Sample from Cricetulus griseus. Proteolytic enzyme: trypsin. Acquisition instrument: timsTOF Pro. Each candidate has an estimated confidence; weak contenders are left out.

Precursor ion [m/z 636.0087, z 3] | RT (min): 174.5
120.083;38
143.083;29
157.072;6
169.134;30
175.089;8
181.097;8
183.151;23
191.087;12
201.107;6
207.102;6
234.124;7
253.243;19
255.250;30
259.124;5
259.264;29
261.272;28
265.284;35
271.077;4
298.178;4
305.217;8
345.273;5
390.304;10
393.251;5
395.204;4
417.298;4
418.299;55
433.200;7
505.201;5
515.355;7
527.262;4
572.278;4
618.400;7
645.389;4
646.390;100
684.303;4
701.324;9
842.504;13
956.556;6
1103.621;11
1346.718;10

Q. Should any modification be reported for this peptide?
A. Reportable modification: yes; a TMTpro tag on the N-terminus.

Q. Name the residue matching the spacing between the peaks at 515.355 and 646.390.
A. Difference 131.035, in line with methionine (M) (residue mass 131.040).

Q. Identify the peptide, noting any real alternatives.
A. (+304.21)-IPMPVNFNEPLSML [0.99]

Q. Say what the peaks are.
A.
418.299	b1
515.355	b2
646.390	b3
842.504	b5
956.556	b6
1103.621	b7
1346.718	b9
390.304	a1
618.400	a3
298.178	internal PLS
505.201	internal NFNE
701.324	internal PVNFNE
120.083	immonium F
305.217	whole tag

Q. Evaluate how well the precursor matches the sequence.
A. Error in ppm: -1.2 (calculated m/z 636.0094).